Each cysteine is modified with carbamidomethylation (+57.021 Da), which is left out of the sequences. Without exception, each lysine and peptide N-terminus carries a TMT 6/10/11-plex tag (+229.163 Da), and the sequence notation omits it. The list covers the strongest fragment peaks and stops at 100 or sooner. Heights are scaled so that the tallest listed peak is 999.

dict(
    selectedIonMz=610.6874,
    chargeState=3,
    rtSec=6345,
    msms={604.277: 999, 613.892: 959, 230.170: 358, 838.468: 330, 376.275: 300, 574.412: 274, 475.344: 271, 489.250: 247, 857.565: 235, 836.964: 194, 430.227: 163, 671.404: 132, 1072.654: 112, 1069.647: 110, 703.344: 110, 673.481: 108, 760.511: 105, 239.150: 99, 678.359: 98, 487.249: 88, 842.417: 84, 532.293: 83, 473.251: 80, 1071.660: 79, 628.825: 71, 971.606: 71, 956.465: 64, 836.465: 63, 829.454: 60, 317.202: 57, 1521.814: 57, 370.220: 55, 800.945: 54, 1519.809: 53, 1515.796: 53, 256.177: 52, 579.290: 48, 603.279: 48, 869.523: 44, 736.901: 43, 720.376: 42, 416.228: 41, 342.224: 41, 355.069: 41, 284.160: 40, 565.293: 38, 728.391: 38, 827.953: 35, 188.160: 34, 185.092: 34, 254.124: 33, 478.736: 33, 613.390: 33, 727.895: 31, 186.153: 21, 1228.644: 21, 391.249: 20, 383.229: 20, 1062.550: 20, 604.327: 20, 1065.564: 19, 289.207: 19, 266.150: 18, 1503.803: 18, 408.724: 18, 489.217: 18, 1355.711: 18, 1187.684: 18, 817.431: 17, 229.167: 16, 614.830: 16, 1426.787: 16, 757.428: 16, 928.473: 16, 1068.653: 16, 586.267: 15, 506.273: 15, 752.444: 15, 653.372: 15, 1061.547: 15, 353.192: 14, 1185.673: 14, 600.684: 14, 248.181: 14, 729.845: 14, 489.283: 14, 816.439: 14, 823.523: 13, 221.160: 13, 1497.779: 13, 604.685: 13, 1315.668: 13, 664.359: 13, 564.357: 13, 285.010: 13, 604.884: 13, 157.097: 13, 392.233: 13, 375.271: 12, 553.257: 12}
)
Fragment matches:
376.28: y1 +K
475.34: y2 +V
574.41: y3 +V
673.48: y4 +V
760.51: y5 +S
857.57: y6 +P
971.61: y7 +N
564.36: y8++ +R
613.89: y9++ +V
671.40: y10++ +D
757.43: y12++ +GD
317.20: b1 +S
489.25: b3 +GD
604.28: b4 +D
703.34: b5 +V
430.23: b6++ +R
487.25: b7++ +N
579.29: b9++ +PS
628.83: b10++ +V
1355.71: b11 +V
678.36: b11++
727.90: b12++ +V
604.88: y9-H2O++
586.27: b4-H2O
842.42: b6-NH3
956.47: b7-NH3
478.74: b7-NH3++
289.21: a1
604.69: p-H2O+++
157.10: int. PS-CO
185.09: int. PS
256.18: int. VR
266.15: int. PSV-H2O
284.16: int. PSV
370.22: int. VRN
383.23: int. PSVV
230.17: whole tag
728.39: b12++ iso1
Peptide call: SGDDVRNPSVVVK
Assignment confidence: 99%
Alternatives: none
PTMs: only the fixed ones; Monoisotopic mass: 1829.0413 Da; Source protein: Collagen alpha-3(VI) chain (COL6A3, P12111); Residues: 1144-1156; Species: Homo sapiens; Order not fixed by the main ion series: G2-D3

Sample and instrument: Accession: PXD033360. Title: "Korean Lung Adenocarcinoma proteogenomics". Sample: Homo sapiens. Conditions of this sample: material: lung tissue; clinical group: never-smoker lung adenocarcinoma without EGFR or ALK alteration; extract: tryptic peptides, high-pH reversed-phase fraction, global proteome; fraction: 12. Digestion: trypsin. Instrument = Q Exactive; fragmentation = HCD.